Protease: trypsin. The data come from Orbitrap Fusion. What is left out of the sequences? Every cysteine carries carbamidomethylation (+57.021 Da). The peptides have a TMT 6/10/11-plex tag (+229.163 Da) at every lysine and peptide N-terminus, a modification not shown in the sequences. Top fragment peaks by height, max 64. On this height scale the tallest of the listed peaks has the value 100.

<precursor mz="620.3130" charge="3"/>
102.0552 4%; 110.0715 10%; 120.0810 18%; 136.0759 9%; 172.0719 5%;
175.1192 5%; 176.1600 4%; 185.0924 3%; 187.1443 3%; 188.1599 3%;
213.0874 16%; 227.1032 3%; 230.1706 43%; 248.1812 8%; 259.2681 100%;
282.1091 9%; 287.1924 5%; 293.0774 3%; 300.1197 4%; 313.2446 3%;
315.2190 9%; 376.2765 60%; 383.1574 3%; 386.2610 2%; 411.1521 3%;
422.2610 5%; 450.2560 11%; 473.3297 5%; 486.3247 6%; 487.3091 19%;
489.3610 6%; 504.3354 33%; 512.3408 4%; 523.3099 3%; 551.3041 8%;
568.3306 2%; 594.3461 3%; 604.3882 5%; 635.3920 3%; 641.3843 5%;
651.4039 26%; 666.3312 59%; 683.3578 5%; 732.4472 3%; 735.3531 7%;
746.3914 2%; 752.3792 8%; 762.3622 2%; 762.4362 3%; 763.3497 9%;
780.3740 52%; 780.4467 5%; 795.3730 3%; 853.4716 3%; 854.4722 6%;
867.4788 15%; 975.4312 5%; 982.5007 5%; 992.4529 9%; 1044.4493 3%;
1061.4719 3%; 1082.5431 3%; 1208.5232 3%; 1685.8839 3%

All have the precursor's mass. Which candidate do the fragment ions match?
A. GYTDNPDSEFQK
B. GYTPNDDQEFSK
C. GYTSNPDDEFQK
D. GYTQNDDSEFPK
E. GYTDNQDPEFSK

Option A, GYTDNPDSEFQK. Matching b and y ions: 13 for A, 7 for B, 9 for C, 5 for D and 6 for E.

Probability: 0.99
Fragment matches: 376.2765 [y(1)]; 504.3354 [y(2)]; 651.4039 [y(3)]; 780.4467 [y(4)]; 867.4788 [y(5)]; 982.5007 [y(6)]; 287.1924 [b(1)]; 450.2560 [b(2)]; 551.3041 [b(3)]; 666.3312 [b(4)]; 780.3740 [b(5)]; 992.4529 [b(7)]; 1208.5232 [b(9)]; 486.3247 [y(2)-H2O]; 487.3091 [y(2)-NH3]; 762.4362 [y(4)-H2O]; 762.3622 [b(5)-H2O]; 763.3497 [b(5)-NH3]; 975.4312 [b(7)-NH3]; 1061.4719 [b(8)-H2O]; 422.2610 [a(2)]; 523.3099 [a(3)]; 752.3792 [a(5)]; 185.0924 [int. PD-CO]; 213.0874 [int. PD]; 282.1091 [int. PDS-H2O]; 300.1197 [int. PDS]; 102.0552 [imm E]; 120.0810 [imm F]; 136.0759 [imm Y]; 230.1706 [cleaved tag]